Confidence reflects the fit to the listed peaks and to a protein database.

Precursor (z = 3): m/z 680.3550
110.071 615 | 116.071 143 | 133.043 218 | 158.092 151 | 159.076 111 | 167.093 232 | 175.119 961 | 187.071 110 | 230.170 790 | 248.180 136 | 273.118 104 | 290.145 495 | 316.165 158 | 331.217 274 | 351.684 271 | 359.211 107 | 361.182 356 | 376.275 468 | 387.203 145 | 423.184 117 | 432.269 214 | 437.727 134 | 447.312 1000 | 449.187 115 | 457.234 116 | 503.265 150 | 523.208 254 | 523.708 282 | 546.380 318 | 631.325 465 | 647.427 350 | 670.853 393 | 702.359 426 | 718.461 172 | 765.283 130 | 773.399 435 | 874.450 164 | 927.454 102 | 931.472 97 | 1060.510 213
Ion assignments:
y2+	447.312
whole tag	230.170
y1+	376.275
b4+	631.325
b6+	773.399
b5+	702.359
y4+	647.427
y3+	546.380
imm. C(cam)	133.043
b9+	1060.510
y5+	718.461
b7+	874.450
b3+	503.265
b8+	931.472
Sequence: (tmt)-DSAQAATGEC(cam)TATVAK(tmt)
Confidence: very strong
Elemental formula: C78[13C]8H145N21[15N]2O31S | Monoisotopic mass: 2038.0407 Da | Intensity explained: 46% | Backbone bonds with an ion: 12 of 15

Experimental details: The sample was sourced from Bos taurus. The study asks how the plasma proteome of dairy cows changes during the transition from late pregnancy to early lactation, and whether it differs between over-conditioned (high body condition score) and normal cows. Plasma from 5 cows per group at days -49, +7 and +21 relative to calving was measured by TMT 10plex quantitative proteomics, with a pooled internal standard in each plex. Sample details: strain: Holstein; material: blood plasma. Protein digestion was performed with trypsin. Instrument | Q Exactive Plus.